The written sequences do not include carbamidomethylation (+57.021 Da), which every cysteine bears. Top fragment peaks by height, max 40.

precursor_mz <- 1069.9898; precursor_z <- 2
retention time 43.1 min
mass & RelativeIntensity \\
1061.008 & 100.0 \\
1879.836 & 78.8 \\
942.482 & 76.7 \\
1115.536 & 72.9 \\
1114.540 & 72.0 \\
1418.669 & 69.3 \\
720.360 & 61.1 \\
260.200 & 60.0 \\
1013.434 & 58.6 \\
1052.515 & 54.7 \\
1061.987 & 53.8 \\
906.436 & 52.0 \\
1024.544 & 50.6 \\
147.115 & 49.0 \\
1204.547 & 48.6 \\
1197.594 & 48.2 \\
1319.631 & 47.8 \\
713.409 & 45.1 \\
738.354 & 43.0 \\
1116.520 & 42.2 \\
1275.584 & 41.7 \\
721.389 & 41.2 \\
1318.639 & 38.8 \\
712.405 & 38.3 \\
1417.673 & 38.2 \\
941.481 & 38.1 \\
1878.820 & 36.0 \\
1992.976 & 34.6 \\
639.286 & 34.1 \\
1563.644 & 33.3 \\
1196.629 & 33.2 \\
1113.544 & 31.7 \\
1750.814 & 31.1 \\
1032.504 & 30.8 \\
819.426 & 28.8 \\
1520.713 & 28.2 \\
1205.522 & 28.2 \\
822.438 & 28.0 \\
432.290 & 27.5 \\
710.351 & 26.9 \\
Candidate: IPSFMCQAGDFTNHNGTGGK
Reliability: very likely
Next best: n/a
PTMs: only the fixed ones; Molecular formula: C90H135N27O30S2; Intensity explained: 20%; Backbone bonds with an ion: 7 of 19; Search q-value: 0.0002; Source protein: Peptidyl-prolyl cis-trans isomerase F, mitochondrial (PPIF, P30405)
Explained peaks:
b17 isotope: 1879.836
y19^2+: 1013.434
y1: 147.115
y12: 1204.547
y13: 1275.584
b17: 1878.820
y15: 1563.644
y10: 1032.504

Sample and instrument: The sample comes from Homo sapiens. Sample conditions: strain: HK-2; material: cells. Digest: trypsin. Which instrument and fragmentation? Q Exactive and HCD.